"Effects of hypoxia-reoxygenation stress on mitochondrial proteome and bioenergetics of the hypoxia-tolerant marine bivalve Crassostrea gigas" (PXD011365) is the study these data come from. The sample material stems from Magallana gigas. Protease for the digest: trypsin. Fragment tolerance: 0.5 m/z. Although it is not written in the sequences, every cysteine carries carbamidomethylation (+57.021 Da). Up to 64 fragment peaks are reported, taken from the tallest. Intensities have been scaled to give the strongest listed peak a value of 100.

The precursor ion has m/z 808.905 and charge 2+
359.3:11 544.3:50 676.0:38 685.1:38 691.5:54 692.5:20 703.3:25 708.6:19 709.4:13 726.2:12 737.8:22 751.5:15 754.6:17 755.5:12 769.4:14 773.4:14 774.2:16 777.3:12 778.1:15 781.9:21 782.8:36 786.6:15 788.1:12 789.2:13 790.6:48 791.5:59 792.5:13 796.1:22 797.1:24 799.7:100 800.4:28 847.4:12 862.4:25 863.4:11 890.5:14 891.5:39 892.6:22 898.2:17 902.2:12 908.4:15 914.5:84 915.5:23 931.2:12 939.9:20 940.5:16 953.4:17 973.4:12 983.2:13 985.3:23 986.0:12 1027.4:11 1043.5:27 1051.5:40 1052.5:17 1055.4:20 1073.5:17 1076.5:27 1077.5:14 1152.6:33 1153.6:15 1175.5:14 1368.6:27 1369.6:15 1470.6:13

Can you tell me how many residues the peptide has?
14 residues.

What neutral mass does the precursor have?
Mass (neutral) 1615.795 Da, computed as (m/z − 1.00728) × 2.

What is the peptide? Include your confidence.
TFSETCSLFGQVLK (99%)

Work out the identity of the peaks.
y(3): 359.3
y(5): 544.3
y(6): 691.5
y(8): 891.5
y(9): 1051.5
y(10): 1152.6
y(12): 1368.6
y(12)++: 685.1
b(6): 726.2
b(9): 1073.5
b(13): 1470.6
y(12)-H2O++: 676.0
b(8)-H2O: 908.4
b(9)-H2O: 1055.4
parent-H2O++: 799.7
y(6) isotope: 692.5
y(8) isotope: 892.6
y(9) isotope: 1052.5
y(10) isotope: 1153.6
y(12) isotope: 1369.6

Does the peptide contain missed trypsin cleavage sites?
Count: 0.

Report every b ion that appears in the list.
b6, b9 and b13.